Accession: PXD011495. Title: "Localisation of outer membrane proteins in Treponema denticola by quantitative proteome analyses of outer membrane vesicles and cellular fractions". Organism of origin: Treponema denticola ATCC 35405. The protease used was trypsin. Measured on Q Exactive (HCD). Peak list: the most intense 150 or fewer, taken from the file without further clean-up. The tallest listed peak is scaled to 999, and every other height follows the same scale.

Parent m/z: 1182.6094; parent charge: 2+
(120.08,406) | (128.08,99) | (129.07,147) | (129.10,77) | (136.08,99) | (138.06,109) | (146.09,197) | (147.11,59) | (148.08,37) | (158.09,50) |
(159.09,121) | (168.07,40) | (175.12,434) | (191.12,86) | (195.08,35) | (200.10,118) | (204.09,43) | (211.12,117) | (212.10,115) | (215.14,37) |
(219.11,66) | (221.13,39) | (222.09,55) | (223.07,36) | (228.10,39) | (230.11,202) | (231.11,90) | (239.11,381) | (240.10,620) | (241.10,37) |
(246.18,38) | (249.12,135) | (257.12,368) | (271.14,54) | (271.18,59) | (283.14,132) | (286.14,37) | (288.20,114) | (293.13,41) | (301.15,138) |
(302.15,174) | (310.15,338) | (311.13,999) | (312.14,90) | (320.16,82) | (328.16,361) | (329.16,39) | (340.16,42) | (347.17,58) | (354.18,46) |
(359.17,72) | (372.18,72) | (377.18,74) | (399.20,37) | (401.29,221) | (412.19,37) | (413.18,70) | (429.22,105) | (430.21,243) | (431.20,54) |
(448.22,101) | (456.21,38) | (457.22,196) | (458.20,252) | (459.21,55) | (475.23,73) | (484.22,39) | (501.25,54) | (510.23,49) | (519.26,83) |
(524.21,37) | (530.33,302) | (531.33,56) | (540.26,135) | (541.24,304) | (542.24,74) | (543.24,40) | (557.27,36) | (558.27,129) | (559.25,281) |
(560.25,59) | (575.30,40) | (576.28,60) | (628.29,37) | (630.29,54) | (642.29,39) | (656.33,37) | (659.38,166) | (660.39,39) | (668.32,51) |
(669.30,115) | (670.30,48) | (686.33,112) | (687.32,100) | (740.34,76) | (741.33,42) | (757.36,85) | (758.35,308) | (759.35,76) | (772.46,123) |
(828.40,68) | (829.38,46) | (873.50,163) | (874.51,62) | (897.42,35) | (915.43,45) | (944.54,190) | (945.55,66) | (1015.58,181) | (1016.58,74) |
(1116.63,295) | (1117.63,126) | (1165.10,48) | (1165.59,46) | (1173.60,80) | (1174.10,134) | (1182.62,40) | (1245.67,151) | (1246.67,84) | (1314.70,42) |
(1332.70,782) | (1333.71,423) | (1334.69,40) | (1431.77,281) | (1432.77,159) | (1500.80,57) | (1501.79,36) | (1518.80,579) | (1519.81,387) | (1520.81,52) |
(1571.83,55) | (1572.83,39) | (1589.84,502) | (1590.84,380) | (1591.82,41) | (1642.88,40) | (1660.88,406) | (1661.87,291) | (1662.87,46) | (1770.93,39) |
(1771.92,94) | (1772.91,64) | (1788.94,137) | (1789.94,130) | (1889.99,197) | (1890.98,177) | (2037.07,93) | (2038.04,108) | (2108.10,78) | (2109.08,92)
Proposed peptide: QQAFTQAASVSETAATIEEIIR (confident, 99%)
PTMs: none; Chemical formula: C101H166N28O37; Mass error: +3.1 ppm; Matched intensity: 80%; Bond coverage: 20 of 21; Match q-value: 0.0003; Protein: Methyl-accepting chemotaxis protein (TDE_0181, Q73RB0); Precursor neutral mass: 2363.204 Da
Fragment ions: b3-NH3 at 311.13 | y12 at 1332.70 | b2-NH3 at 240.10 | y14 at 1518.80 | y15 at 1589.84 | y1 at 175.12 | y12 isotope at 1333.71 | immonium F at 120.08 | y16 at 1660.88 | y14 isotope at 1519.81 | b2-H2O at 239.11 | y15 isotope at 1590.84 | b2 at 257.12 | b3 at 328.16 | b3-H2O at 310.15 | b7-NH3 at 758.35 | y4 at 530.33 | y10 at 1116.63 | y16 isotope at 1661.87 | b5-NH3 at 559.25 | y13 at 1431.77 | b4-NH3 at 458.20 | y3 at 401.29 | internal TQ at 230.11 | y18 at 1889.99 | b4-H2O at 457.22 | y8 at 944.54 | y9 at 1015.58 | y18 isotope at 1890.98 | internal AFT-H2O at 302.15 | y5 at 659.38 | y7 at 873.50 | y13 isotope at 1432.77 | y11 at 1245.67 | internal TQA at 301.15 | y17 at 1788.94 | internal FT at 249.12 | prec-NH3++ at 1174.10 | internal TQA-H2O at 283.14 | y17 isotope at 1789.94 | b5-H2O at 558.27 | y10 isotope at 1117.63 | y6 at 772.46 | internal QA at 200.10 | internal TQ-H2O at 212.10 | y2 at 288.20 | b6-H2O at 686.33 | internal QAFT at 448.22 | y17-NH3 at 1771.92 | y19 at 2037.07 | y20 isotope at 2109.08 | b3-NH3 isotope at 312.14 | internal FT-H2O at 231.11 | internal AF-CO at 191.12 | b7-H2O at 757.36 | y11 isotope at 1246.67 | internal AFT at 320.16 | prec-H2O++ at 1173.60 | y20 at 2108.10 | b7-NH3 isotope at 759.35 | y9 isotope at 1016.58 | internal FTQ at 377.18 | b4 at 475.23 | internal FTQ-H2O at 359.17 | b8-H2O at 828.40 | internal AF at 219.11 | y8 isotope at 945.55 | y7 isotope at 874.51 | b5 at 576.28 | y2-NH3 at 271.18 | b5-NH3 isotope at 560.25 | internal QAF at 347.17 | y14-H2O at 1500.80 | y4 isotope at 531.33 | y15-H2O at 1571.83 | b4-NH3 isotope at 459.21 | internal QAA at 271.14 | y14 2nd isotope at 1520.81 | y1-NH3 at 158.09 | b8-NH3 at 829.38 | y16 2nd isotope at 1662.87 | b9-H2O at 915.43 | y12-H2O at 1314.70 | y16-H2O at 1642.88 | y5 isotope at 660.39 | y15-H2O isotope at 1572.83 | b3 isotope at 329.16 | internal FT-CO at 221.13 | y17-H2O at 1770.93 | b2-NH3 isotope at 241.10 | internal TI at 215.14 | y14-H2O isotope at 1501.79